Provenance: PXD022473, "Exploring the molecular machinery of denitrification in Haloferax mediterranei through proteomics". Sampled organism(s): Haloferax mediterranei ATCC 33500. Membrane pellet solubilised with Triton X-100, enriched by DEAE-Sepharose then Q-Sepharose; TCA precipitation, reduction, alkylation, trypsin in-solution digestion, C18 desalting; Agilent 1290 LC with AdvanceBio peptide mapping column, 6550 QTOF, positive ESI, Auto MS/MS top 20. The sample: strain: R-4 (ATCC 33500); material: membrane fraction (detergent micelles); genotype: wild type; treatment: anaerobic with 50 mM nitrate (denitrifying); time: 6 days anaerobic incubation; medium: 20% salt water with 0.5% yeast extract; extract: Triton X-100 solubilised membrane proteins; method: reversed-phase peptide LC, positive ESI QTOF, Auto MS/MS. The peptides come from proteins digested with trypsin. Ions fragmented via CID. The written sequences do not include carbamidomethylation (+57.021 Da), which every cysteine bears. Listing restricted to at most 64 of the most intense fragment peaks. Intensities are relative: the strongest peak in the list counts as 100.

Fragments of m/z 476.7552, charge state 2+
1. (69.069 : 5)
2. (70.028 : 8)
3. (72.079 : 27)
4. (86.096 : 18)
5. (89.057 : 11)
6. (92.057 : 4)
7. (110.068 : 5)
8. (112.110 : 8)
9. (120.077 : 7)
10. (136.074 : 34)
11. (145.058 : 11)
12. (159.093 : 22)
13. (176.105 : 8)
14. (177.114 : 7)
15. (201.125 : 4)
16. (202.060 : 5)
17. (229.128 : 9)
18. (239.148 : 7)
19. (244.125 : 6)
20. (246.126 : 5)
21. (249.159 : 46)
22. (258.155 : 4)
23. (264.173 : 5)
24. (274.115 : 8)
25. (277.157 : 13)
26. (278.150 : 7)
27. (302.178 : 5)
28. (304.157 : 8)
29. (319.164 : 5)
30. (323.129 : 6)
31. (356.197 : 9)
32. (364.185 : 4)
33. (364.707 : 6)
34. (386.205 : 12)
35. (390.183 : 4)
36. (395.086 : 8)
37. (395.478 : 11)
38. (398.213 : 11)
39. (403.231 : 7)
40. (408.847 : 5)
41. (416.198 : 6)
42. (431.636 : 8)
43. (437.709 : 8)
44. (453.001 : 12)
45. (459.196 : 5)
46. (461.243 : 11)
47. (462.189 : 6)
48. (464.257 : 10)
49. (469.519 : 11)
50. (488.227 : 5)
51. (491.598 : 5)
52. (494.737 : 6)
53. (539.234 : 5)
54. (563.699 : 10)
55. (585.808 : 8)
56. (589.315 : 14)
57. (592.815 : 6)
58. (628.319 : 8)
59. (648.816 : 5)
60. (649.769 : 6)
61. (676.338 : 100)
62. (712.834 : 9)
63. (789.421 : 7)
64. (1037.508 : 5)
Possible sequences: {"YLSWVER": "90%"}
Mods: none | Theoretical neutral mass: 951.4814 Da | Share of listed intensity explained: 48% | Backbone bonds with an ion: 5 of 6 | Species: Haloferax mediterranei | Neutral mass: 951.496 Da | Order taken from the database: E6-R7
Peak identities: 676.338 y5, 249.159 a2, 136.074 immonium Y, 72.079 immonium V, 159.093 immonium W, 86.096 immonium L/I, 589.315 y4, 277.157 b2, 386.205 y3-17, 304.157 y2, 274.115 int(SW), 789.421 y6, 403.231 y3, 201.125 int(LS), 364.185 b3